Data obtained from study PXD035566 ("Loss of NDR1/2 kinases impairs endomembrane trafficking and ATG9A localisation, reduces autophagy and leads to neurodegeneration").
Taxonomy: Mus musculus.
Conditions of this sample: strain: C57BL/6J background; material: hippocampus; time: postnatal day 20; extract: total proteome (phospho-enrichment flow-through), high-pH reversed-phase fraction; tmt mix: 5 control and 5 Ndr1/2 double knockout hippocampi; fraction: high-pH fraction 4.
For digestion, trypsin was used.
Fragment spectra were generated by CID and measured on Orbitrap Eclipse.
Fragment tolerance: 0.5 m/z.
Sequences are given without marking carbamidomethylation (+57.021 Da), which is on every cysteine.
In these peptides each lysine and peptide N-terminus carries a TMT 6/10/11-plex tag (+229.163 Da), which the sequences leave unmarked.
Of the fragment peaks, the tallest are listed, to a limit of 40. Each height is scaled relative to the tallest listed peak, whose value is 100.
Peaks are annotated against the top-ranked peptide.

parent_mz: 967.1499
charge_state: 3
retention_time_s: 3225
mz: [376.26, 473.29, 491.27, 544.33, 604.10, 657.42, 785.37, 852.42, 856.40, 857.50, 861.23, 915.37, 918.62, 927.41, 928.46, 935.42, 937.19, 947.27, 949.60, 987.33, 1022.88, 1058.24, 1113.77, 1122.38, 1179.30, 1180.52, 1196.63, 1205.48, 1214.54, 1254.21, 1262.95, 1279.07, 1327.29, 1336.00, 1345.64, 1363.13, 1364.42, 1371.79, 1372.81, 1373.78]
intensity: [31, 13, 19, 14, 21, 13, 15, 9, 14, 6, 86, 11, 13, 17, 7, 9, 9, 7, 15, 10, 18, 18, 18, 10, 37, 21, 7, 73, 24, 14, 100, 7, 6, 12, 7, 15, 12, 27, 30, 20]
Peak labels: 1262.95: b21++, 861.23: y13++ or y5, 1205.48: b20++, 376.26: y1, 1214.54: y20++, 604.10: y8++, 491.27: y2, 1022.88: y16++, 1058.24: y17++, 927.41: b7, 785.37: b5, 856.40: b6, 544.33: b3, 657.42: b4, 918.62: y14++, 473.29: b2 or y2-H2O, 1122.38: y18++, 987.33: y15++, 1279.07: y21++, 928.46: b7 isotope, 857.50: b6 isotope
Top candidate: NEAIQAAHDSVAQEGQCRVDDK (almost certain, 99%)
Molecular formula: C113[13C]8H197N35[15N]2O43S
Calculated mass: 2898.4296 Da
Mass error: -0.6 ppm
Share of listed intensity explained: 65%
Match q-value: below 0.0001
Species: Mus musculus